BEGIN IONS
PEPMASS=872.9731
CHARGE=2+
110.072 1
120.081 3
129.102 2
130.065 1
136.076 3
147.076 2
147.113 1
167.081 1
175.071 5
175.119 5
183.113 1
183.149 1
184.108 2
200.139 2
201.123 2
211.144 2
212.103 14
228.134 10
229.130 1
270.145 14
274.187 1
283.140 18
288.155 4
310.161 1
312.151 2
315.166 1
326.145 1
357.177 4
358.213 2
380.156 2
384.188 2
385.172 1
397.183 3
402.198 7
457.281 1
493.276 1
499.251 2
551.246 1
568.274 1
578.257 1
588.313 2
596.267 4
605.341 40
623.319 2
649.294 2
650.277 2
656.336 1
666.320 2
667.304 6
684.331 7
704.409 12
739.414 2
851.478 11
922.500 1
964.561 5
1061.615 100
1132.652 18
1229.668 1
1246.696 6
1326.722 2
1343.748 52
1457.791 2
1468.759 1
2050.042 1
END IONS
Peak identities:
120.081,immonium F
147.076,a(2)+
175.071,b(2)+
175.119,y(1)+
183.113,int(SL-H2O)
183.149,int(PL-CO)
184.108,int(NP-CO)
200.139,int(LN-CO)
201.123,int(SL)
211.144,int(PL)
212.103,int(NP)
228.134,int(LN)
270.145,b(3)-H2O+
274.187,y(2)+
283.140,int(PNA)
288.155,b(3)+
315.166,int(SLN)
326.145,int(NPN)
358.213,int(PLF)
384.188,b(4)-H2O+
385.172,b(4)-NH3+
397.183,int(NPNA)
402.198,b(4)+
457.281,int(PLFV)
493.276,int(PNAPL)
499.251,b(5)+
588.313,y(5)-NH3+
596.267,b(6)-NH3+
605.341,y(5)+
656.336,a(7)+
666.320,b(7)-H2O+
667.304,b(7)-NH3+
684.331,b(7)+
704.409,y(6)+
851.478,y(7)+
964.561,y(8)+
1061.615,y(9)+
1132.652,y(10)+
1229.668,y(11)-NH3+
1246.696,y(11)+
1326.722,y(12)-NH3+
1343.748,y(12)+
1457.791,y(13)+
Top hit: SSLNPNAPLFVPSFVR - 0.99
Modifications: none
Elemental formula: C81H125N21O22
Precursor error: +0.5 ppm
Bond coverage: 12 of 15
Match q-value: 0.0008
Residues the ladder does not order: P12-F14

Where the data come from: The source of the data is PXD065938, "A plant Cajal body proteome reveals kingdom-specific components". The sample originates from Nicotiana benthamiana. Conditions of this sample: material: leaf; extract: streptavidin-enriched biotinylated proteins; treatment: biotin labelling; method: Q Exactive HF, top7; pooled peak list. The protein sample was treated with trypsin for digestion. Fragment peaks have been charge-reduced to 1+ wherever their charge could be determined.